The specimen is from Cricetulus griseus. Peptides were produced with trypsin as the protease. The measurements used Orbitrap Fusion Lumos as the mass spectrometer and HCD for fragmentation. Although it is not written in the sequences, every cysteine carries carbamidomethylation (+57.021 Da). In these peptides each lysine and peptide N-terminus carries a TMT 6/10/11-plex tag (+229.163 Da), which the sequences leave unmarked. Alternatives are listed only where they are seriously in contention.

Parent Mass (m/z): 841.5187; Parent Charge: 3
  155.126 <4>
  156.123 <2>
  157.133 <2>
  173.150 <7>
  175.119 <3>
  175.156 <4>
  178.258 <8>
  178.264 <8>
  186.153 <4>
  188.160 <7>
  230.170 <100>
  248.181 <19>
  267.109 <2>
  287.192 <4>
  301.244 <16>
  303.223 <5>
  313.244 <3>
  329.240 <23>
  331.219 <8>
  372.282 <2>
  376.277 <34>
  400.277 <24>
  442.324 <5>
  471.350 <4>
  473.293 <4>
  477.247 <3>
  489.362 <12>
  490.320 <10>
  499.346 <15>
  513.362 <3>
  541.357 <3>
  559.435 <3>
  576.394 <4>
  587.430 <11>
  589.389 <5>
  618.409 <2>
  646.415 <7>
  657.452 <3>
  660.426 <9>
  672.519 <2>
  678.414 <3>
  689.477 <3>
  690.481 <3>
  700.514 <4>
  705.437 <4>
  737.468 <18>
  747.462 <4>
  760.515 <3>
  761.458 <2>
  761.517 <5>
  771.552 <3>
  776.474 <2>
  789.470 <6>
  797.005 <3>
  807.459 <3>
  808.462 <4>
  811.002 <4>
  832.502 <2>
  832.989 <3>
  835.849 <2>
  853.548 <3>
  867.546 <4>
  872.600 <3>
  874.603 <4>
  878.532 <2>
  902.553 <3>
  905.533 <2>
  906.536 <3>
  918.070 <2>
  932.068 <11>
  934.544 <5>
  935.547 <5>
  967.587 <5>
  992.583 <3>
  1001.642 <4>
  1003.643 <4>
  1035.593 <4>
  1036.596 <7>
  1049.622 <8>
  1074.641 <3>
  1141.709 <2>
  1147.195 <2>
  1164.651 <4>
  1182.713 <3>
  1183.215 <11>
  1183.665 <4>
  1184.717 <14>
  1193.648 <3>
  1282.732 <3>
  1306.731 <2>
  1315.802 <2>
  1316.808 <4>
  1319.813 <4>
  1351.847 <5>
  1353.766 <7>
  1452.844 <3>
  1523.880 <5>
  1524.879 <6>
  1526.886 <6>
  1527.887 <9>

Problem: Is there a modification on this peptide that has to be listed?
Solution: No modifications to list.

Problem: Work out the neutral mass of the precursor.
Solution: It is 2521.534 Da, since (m/z − 1.00728) × 3 gives that value.

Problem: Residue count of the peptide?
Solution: 14 residues in total.

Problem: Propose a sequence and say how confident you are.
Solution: KIATEKDFLEAVNK
Estimated probability: 99%

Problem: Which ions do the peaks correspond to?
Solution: y1 = 376.277, y2 = 490.320, y3 = 589.389, y4 = 660.426, y5 = 789.470, y6 = 902.553, y7 = 1049.622, y8 = 1164.651, y9^2 = 761.458, b1 = 587.430, b2 = 700.514, b3 = 771.552, b4 = 872.600, b5 = 1001.642, b7^2 = 737.468, b8^2 = 811.002, b9^2 = 867.546, b10^2 = 932.068, b11^2 = 967.587, y2-NH3 = 473.293, a1 = 559.435, a2 = 672.519, prec-NH3^3 = 835.849, cleaved tag = 230.170
Looks chimeric with: VAVFTGTASEIK, charge 2, m/z 841.00; its peaks: b2 = 400.277, y2 = 489.362, b3 = 499.346, y3 = 618.409, b4 = 646.415, y4 = 705.437, b5 = 747.462, y5 = 776.474, b7 = 905.533, y7 = 934.544, y8 = 1035.593